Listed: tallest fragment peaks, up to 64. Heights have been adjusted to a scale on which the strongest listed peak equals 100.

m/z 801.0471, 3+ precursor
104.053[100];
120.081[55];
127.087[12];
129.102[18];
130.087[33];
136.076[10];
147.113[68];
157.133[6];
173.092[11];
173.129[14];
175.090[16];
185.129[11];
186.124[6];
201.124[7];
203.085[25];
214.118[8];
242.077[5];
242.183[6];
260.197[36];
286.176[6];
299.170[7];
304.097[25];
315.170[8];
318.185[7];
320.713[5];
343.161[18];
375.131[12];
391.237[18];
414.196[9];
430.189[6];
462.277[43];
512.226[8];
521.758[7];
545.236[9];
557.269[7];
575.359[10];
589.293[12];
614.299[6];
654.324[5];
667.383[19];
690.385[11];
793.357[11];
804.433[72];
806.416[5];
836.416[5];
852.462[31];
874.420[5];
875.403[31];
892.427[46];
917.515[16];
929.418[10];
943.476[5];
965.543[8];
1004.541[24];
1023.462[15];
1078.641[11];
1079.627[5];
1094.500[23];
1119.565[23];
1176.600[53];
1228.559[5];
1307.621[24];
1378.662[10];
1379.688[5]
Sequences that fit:
  LGFTMENVMAMGDSLNDIAMIK 99%
Mods: none | Calculated monoisotopic mass: 2400.1197 Da | Intensity explained: 80% | Bonds covered: 16 of 21 | Source protein: 5-amino-6-(5-phospho-D-ribitylamino)uracil phosphatase YcsE (ycsE, P42962) | Organism: Bacillus subtilis | Measured neutral mass: 2400.119 Da | Order not fixed by the main ion series: L1-F3, T4-N7
Explained peaks: 147.113 y1, 260.197 y2, 391.237 y3, 462.277 y4, 575.359 y5, 690.385 y6, 804.433 y7, 917.515 y8, 1004.541 y9, 1119.565 y10, 1176.600 y11, 1307.621 y12, 654.324 y12^2, 1378.662 y13, 318.185 b3, 793.357 b7, 892.427 b8, 1023.462 b9, 1094.500 b10, 129.102 y1-H2O, 130.087 y1-NH3, 874.420 b8-H2O, 875.403 b8-NH3, 157.133 int IA-CO, 173.129 int SL-CO, 175.090 int MA-CO, 185.129 int IA, 186.124 int NV-CO, 201.124 int SL, 203.085 int MA, 214.118 int NV, 304.097 int MGD, 343.161 int ENV, 375.131 int MEN, 414.196 int NDIA, 104.053 imm. M, 120.081 imm. F

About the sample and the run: Species of origin: Bacillus subtilis subsp. subtilis str. 168. Sample details: strain: 168. Cleaved with trypsin. The peptides were measured on Q Exactive.